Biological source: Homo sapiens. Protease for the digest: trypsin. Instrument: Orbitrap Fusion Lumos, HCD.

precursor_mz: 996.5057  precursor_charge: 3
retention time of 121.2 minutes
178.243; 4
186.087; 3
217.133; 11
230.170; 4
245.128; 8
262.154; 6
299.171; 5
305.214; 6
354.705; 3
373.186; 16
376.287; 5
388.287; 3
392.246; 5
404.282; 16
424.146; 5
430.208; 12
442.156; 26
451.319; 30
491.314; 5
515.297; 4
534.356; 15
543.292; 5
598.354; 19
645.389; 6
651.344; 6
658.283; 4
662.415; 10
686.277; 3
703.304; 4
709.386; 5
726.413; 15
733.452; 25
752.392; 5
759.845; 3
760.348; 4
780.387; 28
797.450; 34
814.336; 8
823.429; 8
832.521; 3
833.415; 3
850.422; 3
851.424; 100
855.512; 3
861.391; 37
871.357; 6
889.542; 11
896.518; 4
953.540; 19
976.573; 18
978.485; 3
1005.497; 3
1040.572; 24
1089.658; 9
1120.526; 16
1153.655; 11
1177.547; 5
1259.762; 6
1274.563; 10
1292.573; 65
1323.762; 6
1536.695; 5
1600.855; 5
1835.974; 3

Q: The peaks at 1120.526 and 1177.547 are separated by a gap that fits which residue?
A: The gap amounts to 57.021; the matching residue is glycine (G) at residue mass 57.021.

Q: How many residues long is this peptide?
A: Its length is 23 residues.

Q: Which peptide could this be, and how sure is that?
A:
1. [TMTpro]-VSC[Carbamidomethyl]EAPGDGDPFQGLLSGVAQM[Oxidation]K[TMTpro], very strong, 99%

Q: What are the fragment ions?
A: {"186.087": "QG internal", "217.133": "PF-CO internal", "245.128": "PF internal", "299.171": "QGL internal", "305.214": "cleaved tag", "373.186": "PFQ internal", "376.287": "a1", "404.282": "b1", "430.208": "PFQG internal", "442.156": "PGDGD internal", "451.319": "y1", "491.314": "b2", "534.356": "y2-CH4SO", "543.292": "PFQGL internal", "598.354": "y2", "651.344": "b3", "662.415": "y3-CH4SO", "709.386": "y3-NH3", "726.413": "y3", "733.452": "y4-CH4SO", "752.392": "a4", "780.387": "b4", "797.450": "y4", "823.429": "a5", "832.521": "y5-CH4SO", "833.415": "b5-H2O", "851.424": "b5", "889.542": "y6-CH4SO", "896.518": "y5", "953.540": "y6", "976.573": "y7-CH4SO", "1005.497": "b7", "1040.572": "y7", "1089.658": "y8-CH4SO", "1120.526": "b8", "1153.655": "y8", "1177.547": "b9", "1259.762": "y10-CH4SO", "1274.563": "b10-H2O", "1292.573": "b10", "1323.762": "y10", "1536.695": "b12"}

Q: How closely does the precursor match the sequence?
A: Error in ppm: -2.4 (calculated m/z 996.5081).

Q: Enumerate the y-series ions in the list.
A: y1, y2, y3, y4, y5, y6, y7, y8 and y10.

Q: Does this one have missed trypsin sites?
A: No.

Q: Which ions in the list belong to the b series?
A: b1, b2, b3, b4, b5, b7, b8, b9, b10 and b12.